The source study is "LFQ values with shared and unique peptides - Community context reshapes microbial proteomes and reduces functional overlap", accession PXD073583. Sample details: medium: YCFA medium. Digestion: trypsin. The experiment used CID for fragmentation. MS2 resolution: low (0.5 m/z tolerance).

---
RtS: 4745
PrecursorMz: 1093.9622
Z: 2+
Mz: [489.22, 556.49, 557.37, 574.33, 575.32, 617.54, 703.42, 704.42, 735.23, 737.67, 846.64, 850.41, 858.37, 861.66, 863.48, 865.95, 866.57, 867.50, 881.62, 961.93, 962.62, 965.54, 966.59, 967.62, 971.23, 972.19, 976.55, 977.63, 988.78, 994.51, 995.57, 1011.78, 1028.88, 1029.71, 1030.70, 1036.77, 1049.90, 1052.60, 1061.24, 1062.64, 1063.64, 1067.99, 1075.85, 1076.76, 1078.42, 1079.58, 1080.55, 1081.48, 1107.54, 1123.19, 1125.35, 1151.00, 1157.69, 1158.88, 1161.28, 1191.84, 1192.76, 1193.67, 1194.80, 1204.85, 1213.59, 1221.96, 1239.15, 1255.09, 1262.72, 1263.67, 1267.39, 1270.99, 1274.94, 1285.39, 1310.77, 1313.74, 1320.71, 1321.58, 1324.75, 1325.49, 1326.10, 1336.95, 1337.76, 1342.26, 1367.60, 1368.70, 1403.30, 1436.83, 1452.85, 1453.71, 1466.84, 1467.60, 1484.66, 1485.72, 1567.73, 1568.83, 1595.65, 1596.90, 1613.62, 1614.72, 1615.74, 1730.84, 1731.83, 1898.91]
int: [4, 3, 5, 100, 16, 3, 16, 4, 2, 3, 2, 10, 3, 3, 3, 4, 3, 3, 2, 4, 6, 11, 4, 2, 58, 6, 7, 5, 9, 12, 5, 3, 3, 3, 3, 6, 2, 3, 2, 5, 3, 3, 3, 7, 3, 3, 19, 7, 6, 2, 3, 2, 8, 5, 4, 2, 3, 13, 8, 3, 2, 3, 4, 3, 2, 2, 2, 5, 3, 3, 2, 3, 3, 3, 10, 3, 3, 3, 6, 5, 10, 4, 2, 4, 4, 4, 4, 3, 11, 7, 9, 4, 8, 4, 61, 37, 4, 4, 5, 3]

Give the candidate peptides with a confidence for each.
DMPIYDQMLDDFEPGMNR
Match probability: 99%

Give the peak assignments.
557.37 → y5-NH3
574.33 → y5
575.32 → y5 isotope
703.42 → y6
704.42 → y6 isotope
850.41 → y7
863.48 → b7
865.95 → y14++
965.54 → y8
971.23 → y16++
976.55 → b8-H2O
977.63 → b8-H2O isotope
994.51 → b8
995.57 → b8 isotope
1080.55 → y9
1081.48 → y9 isotope
1107.54 → b9
1193.67 → y10
1194.80 → y10 isotope
1324.75 → y11
1337.76 → b11
1484.66 → b12
1485.72 → b12 isotope
1567.73 → y13
1568.83 → y13 isotope
1595.65 → b13-H2O
1613.62 → b13
1614.72 → b13 isotope
1730.84 → y14
1731.83 → y14 isotope
1898.91 → b16